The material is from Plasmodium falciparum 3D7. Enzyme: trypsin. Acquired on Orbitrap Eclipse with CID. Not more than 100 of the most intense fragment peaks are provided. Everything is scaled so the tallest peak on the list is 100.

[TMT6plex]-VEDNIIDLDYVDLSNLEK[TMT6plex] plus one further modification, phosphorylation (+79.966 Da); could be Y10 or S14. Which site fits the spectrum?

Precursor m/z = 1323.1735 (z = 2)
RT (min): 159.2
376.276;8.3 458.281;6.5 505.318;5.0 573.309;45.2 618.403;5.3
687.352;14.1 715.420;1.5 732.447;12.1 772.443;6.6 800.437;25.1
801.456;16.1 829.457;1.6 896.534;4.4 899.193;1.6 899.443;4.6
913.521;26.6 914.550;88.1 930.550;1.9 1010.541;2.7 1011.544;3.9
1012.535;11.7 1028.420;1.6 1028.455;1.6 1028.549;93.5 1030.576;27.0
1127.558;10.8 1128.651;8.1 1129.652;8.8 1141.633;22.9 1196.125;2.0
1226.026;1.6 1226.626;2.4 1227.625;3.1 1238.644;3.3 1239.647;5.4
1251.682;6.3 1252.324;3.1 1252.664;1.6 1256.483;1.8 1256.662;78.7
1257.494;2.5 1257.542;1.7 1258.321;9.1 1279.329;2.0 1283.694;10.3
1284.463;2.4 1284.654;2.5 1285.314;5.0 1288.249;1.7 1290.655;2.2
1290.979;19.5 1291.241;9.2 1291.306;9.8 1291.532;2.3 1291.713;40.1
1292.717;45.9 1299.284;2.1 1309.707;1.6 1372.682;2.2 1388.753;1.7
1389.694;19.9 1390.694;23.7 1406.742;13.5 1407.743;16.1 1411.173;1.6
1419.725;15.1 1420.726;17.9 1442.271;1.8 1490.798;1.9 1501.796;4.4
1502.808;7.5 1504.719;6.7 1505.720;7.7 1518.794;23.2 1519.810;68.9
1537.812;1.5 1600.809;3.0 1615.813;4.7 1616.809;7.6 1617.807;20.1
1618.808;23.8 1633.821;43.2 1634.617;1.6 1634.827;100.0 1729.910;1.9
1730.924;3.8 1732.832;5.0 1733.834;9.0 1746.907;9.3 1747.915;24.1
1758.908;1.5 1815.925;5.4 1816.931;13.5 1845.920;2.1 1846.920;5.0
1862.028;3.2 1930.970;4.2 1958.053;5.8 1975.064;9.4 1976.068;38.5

A modification at S14 accounts for b10 at 1419.725, b11 at 1518.794 and b12 at 1633.821, whereas one at Y10 does not. Modified at S14: [TMT6plex]-VEDNIIDLDYVDLS[Phospho]NLEK[TMT6plex].

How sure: 99%
Ions assigned: 1028.549 -> b7 | 914.550 -> y6-H3PO4 | 1256.662 -> b9 | 1292.717 -> y9-H3PO4 iso1 | 573.309 -> b3 | 1633.821 -> b12 | 1291.713 -> y9-H3PO4 | 913.521 -> b6 | 800.437 -> b5 | 1618.808 -> y11 iso1 | 1390.694 -> y9 iso1 | 1518.794 -> b11 | 1141.633 -> b8 | 1617.807 -> y11 | 1389.694 -> y9 | 1420.726 -> b10 iso1 | 1407.743 -> y10-H3PO4 iso1 | 1419.725 -> b10 | 687.352 -> b4 | 1406.742 -> y10-H3PO4 | 732.447 -> y4 | 1012.535 -> y6 | 1127.558 -> y7 | 1975.064 -> y15-H3PO4 | 1746.907 -> b13 | 1733.834 -> y12 iso1 | 1129.652 -> y8-H3PO4 iso1 | 376.276 -> y1 | 1128.651 -> y8-H3PO4 | 1505.720 -> y10 iso1 | 1616.809 -> b12-H2O iso1 | 1504.719 -> y10 | 772.443 -> a5 | 458.281 -> b2 | 1815.925 -> b14-H3PO4 | 618.403 -> y3 | 505.318 -> y2 | 1732.832 -> y12 | 1615.813 -> b12-H2O | 899.443 -> y5 | 1238.644 -> b9-H2O | 1227.625 -> y8 iso1 | 1010.541 -> b7-H2O | 1226.626 -> y8 | 1845.920 -> y13 | 1490.798 -> a11 | 715.420 -> y4-NH3